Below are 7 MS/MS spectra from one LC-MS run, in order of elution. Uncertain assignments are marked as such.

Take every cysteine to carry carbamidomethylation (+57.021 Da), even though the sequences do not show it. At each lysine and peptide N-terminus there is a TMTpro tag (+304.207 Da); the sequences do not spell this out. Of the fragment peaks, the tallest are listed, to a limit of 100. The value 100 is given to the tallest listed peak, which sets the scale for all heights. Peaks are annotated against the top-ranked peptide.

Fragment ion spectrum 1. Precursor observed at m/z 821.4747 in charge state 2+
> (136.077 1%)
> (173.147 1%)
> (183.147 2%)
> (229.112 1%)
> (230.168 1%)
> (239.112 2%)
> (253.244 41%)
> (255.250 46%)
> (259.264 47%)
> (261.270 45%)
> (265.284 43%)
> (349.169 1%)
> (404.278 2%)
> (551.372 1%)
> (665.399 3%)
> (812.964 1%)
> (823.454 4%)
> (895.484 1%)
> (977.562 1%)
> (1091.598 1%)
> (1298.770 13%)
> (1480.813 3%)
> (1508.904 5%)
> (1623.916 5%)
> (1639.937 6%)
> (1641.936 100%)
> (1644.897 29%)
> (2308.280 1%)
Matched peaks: 977.562 [y7], 1091.598 [y8 +N], 404.278 [b1 +V], 665.399 [b3 +FN], 1298.770 [b7], 1508.904 [b9 +PI], 812.964 [p-NH3++], 1641.936 [p]
Putative peptide: VFNGSGKPID
Conf.: 0.90
Backbone bonds with an ion: 5 of 9
Termini: one end was not made by the enzyme

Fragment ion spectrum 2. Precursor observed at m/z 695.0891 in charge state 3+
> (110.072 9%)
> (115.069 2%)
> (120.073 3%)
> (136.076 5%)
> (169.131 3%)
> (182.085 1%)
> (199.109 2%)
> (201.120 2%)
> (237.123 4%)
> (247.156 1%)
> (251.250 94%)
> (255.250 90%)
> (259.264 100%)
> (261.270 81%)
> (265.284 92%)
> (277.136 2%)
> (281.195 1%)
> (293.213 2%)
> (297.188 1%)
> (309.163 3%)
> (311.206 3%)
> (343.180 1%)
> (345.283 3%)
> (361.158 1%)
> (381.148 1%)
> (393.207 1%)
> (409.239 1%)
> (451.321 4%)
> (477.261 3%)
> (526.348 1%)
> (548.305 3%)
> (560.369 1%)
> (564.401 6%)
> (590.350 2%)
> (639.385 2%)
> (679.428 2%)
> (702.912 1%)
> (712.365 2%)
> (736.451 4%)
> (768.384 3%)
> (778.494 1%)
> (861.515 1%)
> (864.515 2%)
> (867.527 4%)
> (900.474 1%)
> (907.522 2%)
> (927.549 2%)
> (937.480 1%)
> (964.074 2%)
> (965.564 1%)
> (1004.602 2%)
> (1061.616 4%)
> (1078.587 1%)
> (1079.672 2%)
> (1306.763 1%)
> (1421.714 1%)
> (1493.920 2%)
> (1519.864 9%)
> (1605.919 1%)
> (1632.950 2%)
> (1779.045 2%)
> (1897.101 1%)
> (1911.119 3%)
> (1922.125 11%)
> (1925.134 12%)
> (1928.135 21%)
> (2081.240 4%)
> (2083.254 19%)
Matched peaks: 451.321 [y1 +K], 564.401 [y2 +I], 679.428 [y3 +D], 778.494 [y4 +V], 1004.602 [y6 +PE], 1061.616 [y7 +G], 1493.920 [y8 +K], 861.515 [y10++ +DL], 477.261 [b2 +GD], 590.350 [b3 +L], 1079.672 [b5 +KG], 702.912 [b8++ +PEV], 1519.864 [b9 +D], 1632.950 [b10 +I], 2083.254 [p]
Putative peptide: GDLKGPEVDIK
Conf.: 0.90
Backbone bonds with an ion: 9 of 10
Termini: one end was not made by the enzyme

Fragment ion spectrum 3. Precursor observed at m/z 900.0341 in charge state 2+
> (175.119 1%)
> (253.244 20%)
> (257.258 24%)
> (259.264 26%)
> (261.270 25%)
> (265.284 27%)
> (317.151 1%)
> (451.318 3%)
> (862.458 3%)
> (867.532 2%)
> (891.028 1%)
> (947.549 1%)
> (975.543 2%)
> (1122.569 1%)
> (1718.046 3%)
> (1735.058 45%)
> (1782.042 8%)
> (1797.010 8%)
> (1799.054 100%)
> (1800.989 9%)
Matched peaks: 451.318 [y1 +K], 862.458 [b5], 975.543 [b6 +I], 1122.569 [b7 +M[Oxidation]], 947.549 [a6], 891.028 [p-H2O++], 1799.054 [p]
Putative peptide: TLNNDIM[Oxidation]LIK
Conf.: 0.85
Could also be: something else, 0.15
Backbone bonds with an ion: 4 of 9
From protein: Serine protease 1 (PRSS1, P00760)
Termini: one end was not made by the enzyme

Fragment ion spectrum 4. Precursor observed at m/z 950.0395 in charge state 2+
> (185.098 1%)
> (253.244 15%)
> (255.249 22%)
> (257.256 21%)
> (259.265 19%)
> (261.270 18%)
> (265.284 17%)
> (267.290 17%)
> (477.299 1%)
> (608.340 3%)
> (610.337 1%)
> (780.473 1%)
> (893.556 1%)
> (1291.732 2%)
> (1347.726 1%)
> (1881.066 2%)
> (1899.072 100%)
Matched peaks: 780.473 [y4], 893.556 [y5 +L], 1291.732 [y9], 477.299 [b2 +AT], 608.340 [b3 +M], 1347.726 [b10], 1899.072 [p]
Putative peptide: ATMPSDVLEVTK
Conf.: 0.90
Backbone bonds with an ion: 5 of 11
Termini: one end was not made by the enzyme

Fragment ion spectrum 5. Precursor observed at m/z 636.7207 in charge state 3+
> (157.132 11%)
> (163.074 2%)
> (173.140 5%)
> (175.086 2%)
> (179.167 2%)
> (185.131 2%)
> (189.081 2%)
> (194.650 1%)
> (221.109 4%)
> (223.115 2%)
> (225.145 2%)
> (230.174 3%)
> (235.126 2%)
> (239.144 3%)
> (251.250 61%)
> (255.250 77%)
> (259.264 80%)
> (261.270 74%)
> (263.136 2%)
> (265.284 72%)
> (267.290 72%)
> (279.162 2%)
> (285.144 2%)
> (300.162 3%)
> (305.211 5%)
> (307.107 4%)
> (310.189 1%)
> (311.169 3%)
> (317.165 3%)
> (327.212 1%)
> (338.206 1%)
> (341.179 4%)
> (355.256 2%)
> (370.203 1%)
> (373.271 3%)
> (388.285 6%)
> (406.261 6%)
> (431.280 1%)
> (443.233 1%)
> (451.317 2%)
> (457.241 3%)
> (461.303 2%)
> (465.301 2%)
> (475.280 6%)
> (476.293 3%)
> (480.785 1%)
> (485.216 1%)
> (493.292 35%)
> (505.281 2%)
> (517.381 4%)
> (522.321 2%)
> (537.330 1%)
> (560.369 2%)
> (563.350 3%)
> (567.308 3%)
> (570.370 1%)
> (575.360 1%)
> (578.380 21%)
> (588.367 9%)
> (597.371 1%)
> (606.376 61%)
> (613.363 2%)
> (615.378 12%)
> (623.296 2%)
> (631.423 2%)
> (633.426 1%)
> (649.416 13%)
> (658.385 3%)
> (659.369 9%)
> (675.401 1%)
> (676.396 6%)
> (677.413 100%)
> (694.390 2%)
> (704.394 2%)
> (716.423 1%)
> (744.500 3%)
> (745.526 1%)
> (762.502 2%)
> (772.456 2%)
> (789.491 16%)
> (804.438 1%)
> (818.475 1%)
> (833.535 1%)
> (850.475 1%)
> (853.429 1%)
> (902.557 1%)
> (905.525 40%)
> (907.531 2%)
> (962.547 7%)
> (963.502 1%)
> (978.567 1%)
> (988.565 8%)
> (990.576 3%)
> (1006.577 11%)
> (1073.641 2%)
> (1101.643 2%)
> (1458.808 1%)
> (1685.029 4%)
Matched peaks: 451.317 [y1 +K], 676.396 [y3 +N[Ammonia-loss]Q], 902.557 [y5 +II], 406.261 [b1 +T], 493.292 [b2 +S], 606.376 [b3 +I], 677.413 [b4 +A], 905.525 [b6 +ID], 1006.577 [b7 +T], 658.385 [y3-H2O], 659.369 [y3-NH3], 772.456 [y4-NH3], 475.280 [b2-H2O], 588.367 [b3-H2O], 988.565 [b7-H2O], 1101.643 [b8-H2O], 465.301 [a2], 578.380 [a3], 649.416 [a4], 305.211 [intact tag]
Putative peptide: TSIAIDTIIN[Ammonia-loss]QK
Conf.: 0.25
Could also be: TSIAIDTIINQ[Ammonia-loss]K, 0.15; something else, 0.60

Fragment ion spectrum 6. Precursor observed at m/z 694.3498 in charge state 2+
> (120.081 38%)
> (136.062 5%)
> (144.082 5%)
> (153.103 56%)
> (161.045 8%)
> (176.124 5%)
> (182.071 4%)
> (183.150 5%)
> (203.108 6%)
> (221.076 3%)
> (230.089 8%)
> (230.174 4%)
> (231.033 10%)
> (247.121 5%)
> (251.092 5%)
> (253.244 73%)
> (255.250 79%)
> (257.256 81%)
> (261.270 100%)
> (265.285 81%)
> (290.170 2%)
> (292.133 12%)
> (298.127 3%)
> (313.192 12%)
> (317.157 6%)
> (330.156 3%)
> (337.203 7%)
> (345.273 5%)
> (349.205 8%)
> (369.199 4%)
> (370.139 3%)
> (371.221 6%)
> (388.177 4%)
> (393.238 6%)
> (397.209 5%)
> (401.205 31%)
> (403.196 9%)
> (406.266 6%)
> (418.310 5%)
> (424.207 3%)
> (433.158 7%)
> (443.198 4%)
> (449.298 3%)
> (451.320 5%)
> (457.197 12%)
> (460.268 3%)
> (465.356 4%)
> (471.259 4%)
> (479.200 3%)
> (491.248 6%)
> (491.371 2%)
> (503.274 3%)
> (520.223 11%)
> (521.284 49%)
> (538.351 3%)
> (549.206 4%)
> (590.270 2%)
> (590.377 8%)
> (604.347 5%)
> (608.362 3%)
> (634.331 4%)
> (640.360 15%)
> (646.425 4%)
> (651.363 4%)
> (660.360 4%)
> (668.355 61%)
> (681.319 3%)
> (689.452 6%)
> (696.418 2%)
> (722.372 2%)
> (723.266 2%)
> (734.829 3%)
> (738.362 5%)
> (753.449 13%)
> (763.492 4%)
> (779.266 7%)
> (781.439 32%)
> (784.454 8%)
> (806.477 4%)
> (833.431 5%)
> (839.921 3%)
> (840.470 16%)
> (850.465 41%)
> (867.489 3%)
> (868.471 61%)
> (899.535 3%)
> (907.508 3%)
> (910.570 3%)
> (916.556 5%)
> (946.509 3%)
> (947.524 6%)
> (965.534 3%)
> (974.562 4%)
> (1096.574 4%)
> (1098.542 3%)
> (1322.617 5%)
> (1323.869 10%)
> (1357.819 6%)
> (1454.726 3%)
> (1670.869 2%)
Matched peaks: 292.133 [y2 +CI], 520.223 [y4 +PM], 406.266 [b1 +T], 521.284 [b2 +D], 668.355 [b3 +F], 781.439 [b4 +L], 868.471 [b5 +S], 965.534 [b6 +P], 1096.574 [b7 +M], 503.274 [b2-H2O], 850.465 [b5-H2O], 947.524 [b6-H2O], 640.360 [a3], 753.449 [a4], 120.081 [imm. F]
Putative peptide: TDFLSPMCI
Conf.: 0.99
Backbone bonds with an ion: 7 of 8
From protein: Cytosolic acyl coenzyme A thioester hydrolase (Acot7, A0A8C2LKR1)
Termini: one end was not made by the enzyme

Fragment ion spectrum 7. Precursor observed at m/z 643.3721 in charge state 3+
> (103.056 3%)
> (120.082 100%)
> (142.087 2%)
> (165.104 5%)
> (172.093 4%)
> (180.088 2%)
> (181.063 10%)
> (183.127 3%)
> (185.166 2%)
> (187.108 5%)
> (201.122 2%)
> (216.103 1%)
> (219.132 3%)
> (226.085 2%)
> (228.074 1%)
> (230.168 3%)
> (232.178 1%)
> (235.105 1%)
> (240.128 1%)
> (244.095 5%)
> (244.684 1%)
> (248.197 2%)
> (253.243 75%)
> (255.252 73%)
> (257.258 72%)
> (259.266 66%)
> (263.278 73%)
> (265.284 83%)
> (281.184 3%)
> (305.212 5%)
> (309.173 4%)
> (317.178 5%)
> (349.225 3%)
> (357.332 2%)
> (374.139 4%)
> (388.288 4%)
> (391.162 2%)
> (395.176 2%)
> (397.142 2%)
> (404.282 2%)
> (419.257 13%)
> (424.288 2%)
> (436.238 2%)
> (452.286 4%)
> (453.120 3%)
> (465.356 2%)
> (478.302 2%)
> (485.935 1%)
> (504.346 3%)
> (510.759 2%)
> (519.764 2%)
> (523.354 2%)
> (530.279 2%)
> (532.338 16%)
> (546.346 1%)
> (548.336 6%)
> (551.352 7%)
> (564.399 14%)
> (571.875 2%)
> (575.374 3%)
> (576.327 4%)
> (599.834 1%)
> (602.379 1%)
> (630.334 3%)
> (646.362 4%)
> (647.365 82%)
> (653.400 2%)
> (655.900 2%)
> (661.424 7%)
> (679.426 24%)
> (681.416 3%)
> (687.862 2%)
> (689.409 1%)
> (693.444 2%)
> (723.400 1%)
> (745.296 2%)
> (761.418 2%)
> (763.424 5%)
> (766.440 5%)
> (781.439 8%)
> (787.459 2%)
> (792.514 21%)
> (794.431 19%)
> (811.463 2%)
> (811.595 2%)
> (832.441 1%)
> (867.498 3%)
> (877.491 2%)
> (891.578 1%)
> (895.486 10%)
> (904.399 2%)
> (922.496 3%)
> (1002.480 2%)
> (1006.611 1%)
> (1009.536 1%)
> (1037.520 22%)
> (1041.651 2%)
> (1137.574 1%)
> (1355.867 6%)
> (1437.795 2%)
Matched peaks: 564.399 [y2 +KL], 679.426 [y3 +D], 792.514 [y4 +L], 891.578 [y5 +V], 1006.611 [y6 +D], 419.257 [b1 +N], 532.338 [b2 +L], 647.365 [b3 +D], 794.431 [b4 +F], 922.496 [b5 +Q], 1037.520 [b6 +D], 661.424 [y3-H2O], 630.334 [b3-NH3], 504.346 [a2], 766.440 [a4], 391.162 [internal DFQ], 120.082 [imm. F], 305.212 [intact tag]
Putative peptide: NLDFQDVLDKL
Conf.: 0.99
Backbone bonds with an ion: 9 of 10
From protein: RNA-splicing ligase RtcB homolog (Rtcb, A0A061IPK2)
Termini: one end was not made by the enzyme

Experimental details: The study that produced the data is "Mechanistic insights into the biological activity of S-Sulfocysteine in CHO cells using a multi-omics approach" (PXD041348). The sample originates from Cricetulus griseus. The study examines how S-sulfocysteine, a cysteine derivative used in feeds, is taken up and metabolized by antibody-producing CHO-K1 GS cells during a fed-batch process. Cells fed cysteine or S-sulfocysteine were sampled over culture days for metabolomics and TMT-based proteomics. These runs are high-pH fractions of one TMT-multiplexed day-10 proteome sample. Sample conditions: run type: fraction series; strain: CHO-K1 GS; material: cells; extract: tryptic peptides, high pH reversed-phase fraction; fraction: fraction 3. The protein sample was treated with trypsin for digestion. The mass spectrometer was timsTOF Pro.